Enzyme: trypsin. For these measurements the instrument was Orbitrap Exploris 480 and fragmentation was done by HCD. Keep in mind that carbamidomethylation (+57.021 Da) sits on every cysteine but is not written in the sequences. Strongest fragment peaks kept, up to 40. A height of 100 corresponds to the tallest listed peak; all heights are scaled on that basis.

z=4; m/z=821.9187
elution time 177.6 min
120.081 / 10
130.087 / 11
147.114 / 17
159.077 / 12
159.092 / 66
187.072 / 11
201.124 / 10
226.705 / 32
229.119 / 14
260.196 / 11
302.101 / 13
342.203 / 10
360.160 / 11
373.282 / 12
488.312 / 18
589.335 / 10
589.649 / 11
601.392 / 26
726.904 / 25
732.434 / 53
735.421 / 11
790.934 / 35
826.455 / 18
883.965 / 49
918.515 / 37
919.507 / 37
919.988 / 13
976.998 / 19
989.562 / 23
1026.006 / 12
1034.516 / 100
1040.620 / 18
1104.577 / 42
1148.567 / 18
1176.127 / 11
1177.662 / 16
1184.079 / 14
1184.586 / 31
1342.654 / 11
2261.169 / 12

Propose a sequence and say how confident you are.
KRLEEASLLHQFQADADDIDAWMLDILK - firm

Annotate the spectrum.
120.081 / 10 Imm-F
130.087 / 11 y1-NH3+
147.114 / 17 y1+
159.077 / 12 int(AS)
159.092 / 66 Imm-W
187.072 / 11 int(AD)
201.124 / 10 int(SL)
226.705 / 32 n/a
229.119 / 14 int(DI)
260.196 / 11 y2+
302.101 / 13 int(DAD)
342.203 / 10 int(LDI)
360.160 / 11 int(MLD)
373.282 / 12 y3+
488.312 / 18 y4+
589.335 / 10 b10++
589.649 / 11 b15+++
601.392 / 26 y5+
726.904 / 25 b12++
732.434 / 53 y6+
735.421 / 11 n/a
790.934 / 35 b13++
826.455 / 18 b14++
883.965 / 49 b15++
918.515 / 37 y7+
919.507 / 37 n/a
919.988 / 13 n/a
976.998 / 19 b17++
989.562 / 23 y8+
1026.006 / 12 b18-NH3++
1034.516 / 100 b18++
1040.620 / 18 b9+
1104.577 / 42 y9+
1148.567 / 18 b20++
1176.127 / 11 n/a
1177.662 / 16 b10+
1184.079 / 14 b21++
1184.586 / 31 b21++ iso1
1342.654 / 11 b23++
2261.169 / 12 n/a

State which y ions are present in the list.
y1, y2, y3, y4, y5, y6, y7, y8 and y9.

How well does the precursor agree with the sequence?
The m/z calculates to 821.9210, so the error is -2.7 ppm.